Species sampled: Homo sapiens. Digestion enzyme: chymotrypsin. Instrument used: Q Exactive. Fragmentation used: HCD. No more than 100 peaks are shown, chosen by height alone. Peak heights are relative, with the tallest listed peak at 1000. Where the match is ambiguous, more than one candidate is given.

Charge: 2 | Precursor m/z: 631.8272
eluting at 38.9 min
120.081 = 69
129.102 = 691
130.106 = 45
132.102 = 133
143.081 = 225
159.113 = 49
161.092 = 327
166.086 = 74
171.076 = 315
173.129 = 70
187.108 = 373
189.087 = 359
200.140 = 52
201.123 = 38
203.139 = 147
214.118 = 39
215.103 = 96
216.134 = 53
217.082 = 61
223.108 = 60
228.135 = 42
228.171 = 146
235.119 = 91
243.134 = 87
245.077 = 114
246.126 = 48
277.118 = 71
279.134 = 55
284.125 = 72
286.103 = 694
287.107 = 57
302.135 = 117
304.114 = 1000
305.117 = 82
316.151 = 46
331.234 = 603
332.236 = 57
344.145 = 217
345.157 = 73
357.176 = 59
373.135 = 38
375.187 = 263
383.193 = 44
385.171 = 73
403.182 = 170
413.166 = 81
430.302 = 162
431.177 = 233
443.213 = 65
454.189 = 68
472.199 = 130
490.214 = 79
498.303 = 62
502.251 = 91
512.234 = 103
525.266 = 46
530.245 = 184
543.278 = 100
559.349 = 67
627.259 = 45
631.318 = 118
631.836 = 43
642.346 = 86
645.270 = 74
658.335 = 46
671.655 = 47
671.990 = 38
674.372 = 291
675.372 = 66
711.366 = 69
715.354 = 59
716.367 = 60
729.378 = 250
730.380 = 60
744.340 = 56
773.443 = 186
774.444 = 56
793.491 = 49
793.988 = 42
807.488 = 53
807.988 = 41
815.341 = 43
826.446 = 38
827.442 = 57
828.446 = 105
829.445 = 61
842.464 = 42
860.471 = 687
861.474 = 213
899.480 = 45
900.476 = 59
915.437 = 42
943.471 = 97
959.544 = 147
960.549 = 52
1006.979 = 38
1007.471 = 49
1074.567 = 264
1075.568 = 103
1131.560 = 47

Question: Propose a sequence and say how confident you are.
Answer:
* STDVSVDEVKAL, 99%

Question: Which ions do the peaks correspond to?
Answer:
304.114,b3
286.103,b3-H2O
860.471,y8
331.234,y3
187.108,VS internal
189.087,b2
161.092,a2
171.076,b2-H2O
674.372,y6
1074.567,y10
375.187,a4
431.177,SVDE internal
344.145,VDE internal
861.474,y8 isotope
773.443,y7
403.182,b4
430.302,y4
203.139,y2
959.544,y9
228.171,VK internal
132.102,y1
472.199,b5-H2O
302.135,DVS internal
245.077,DE internal
1075.568,y10 isotope
215.103,DV internal
305.117,b3 isotope
490.214,b5
385.171,b4-H2O
284.125,DVS-H2O internal
559.349,y5
675.372,y6 isotope
443.213,VDEV internal
217.082,TD internal
332.236,y3 isotope
287.107,b3-H2O isotope
774.444,y7 isotope
200.140,KA internal
960.549,y9 isotope
159.113,VS-CO internal
1131.560,b11
316.151,TDV internal
815.341,b8-H2O
842.464,y8-H2O

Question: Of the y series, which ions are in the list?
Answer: y1, y2, y3, y4, y5, y6, y7, y8, y9 and y10.

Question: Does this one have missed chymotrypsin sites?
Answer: No site was missed.

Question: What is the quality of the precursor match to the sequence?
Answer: Against the calculated m/z of 631.8274, the error is -0.2 ppm.